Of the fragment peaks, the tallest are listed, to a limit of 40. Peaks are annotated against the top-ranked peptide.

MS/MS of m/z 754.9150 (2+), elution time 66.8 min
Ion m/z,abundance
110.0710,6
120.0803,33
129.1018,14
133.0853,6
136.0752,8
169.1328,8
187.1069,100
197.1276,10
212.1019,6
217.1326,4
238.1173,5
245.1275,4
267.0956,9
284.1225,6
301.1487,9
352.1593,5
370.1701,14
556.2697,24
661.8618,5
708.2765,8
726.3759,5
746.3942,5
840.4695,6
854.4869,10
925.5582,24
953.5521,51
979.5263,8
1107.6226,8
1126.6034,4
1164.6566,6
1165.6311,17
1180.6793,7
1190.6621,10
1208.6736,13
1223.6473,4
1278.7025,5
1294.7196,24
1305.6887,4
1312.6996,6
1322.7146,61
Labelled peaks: 187.1069 is y2 +PA, 301.1487 is y3 +N, 556.2697 is y6 +PGT, 1165.6311 is y12, 1312.6996 is y13 +F, 197.1276 is b2 +VP, 840.4695 is b8, 953.5521 is b9 +L, 1107.6226 is b11 +PG, 1208.6736 is b12 +T, 1322.7146 is b13 +N, 661.8618 is b13 2+, 284.1225 is y3-NH3, 1190.6621 is b12-H2O, 1305.6887 is b13-NH3, 169.1328 is a2, 925.5582 is a9, 1180.6793 is a12, 1294.7196 is a13, 746.3942 is precursor-NH3 2+, 212.1019 is int(NP), 217.1326 is int(PF-CO), 245.1275 is int(PF), 370.1701 is int(PGTN), 120.0803 is imm. F
Possible peptides: {"VPFPRVGSLPGTNPA": "99%"}
Mods: none; Monoisotopic mass: 1507.8147 Da; Matched intensity: 82%; Bond coverage: 7 of 14; Source protein: Decreased expression in renal and prostate cancer protein (DERPC, P0CG12); Residues: 490-504; Organism: Homo sapiens; Neutral mass: 1507.815 Da; Order taken from the database: V1-P2, P4-S8, P10-G11, P14-A15

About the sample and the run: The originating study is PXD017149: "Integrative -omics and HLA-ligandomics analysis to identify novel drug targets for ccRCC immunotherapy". Source organism: Homo sapiens. Recorded for this sample: material: tumor tissue; clinical group: clear cell renal cell carcinoma; extract: HLA class II peptides (Tü39 and L243 immunoprecipitation). Undigested sample; no protease applied. Note that the data were acquired on LTQ Orbitrap with HCD fragmentation.